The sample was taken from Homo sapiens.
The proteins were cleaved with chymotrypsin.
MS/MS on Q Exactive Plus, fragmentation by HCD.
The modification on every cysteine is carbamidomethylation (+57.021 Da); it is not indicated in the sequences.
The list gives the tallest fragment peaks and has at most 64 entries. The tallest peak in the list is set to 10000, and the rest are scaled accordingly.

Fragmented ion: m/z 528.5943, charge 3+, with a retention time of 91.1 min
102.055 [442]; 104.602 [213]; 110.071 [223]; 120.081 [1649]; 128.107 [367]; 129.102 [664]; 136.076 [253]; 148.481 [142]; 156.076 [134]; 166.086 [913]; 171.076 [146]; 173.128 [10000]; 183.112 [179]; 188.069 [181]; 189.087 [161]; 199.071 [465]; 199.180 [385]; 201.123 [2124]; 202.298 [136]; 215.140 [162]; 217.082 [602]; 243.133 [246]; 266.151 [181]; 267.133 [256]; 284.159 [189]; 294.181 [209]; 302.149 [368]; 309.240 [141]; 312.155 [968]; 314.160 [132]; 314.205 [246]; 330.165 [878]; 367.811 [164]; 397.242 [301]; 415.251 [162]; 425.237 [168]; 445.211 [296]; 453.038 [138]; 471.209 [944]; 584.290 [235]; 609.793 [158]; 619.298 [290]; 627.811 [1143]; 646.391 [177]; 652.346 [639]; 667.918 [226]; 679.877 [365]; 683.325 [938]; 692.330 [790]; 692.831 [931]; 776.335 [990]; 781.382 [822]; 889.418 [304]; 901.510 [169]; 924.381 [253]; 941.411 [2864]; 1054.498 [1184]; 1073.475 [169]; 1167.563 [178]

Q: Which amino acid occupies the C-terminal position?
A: Phenylalanine, i.e. F.

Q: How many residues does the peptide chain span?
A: Its length is 13 residues.

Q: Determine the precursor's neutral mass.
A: The neutral mass is 1582.761 Da, from (m/z − 1.00728) × 3.

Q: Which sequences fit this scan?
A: SLESLICESRDKF (prob. 0.99)

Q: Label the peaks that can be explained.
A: a(2) 173.128; y(7) 941.411; b(2) 201.123; immonium F 120.081; y(8) 1054.498; y(10)(2+) 627.811; b(3)-H2O 312.155; y(7)(2+) 471.209; y(11)-H2O(2+) 683.325; y(11)(2+) M+1 692.831; y(1) 166.086; b(3) 330.165; y(6) 781.382; y(11)(2+) 692.330; y(5) 652.346; int(ES) 217.082; int(ES-H2O) 199.071; immonium E 102.055; y(10)-NH3(2+) 619.298; y(7)-NH3 924.381; int(LE) 243.133; int(SLI) 314.205; y(9)(2+) 584.290; y(2) 294.181; b(2)-H2O 183.112; int(LE-CO) 215.140; int(ES-CO) 189.087

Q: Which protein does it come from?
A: Unconventional myosin-VI (MYO6, Q9UM54), residues 604 to 616.

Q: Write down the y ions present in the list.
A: y1, y2, y5, y6, y7, y8, y9, y10 and y11.

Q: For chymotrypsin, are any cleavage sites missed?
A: The number of missed sites is 2: after L2 and L5.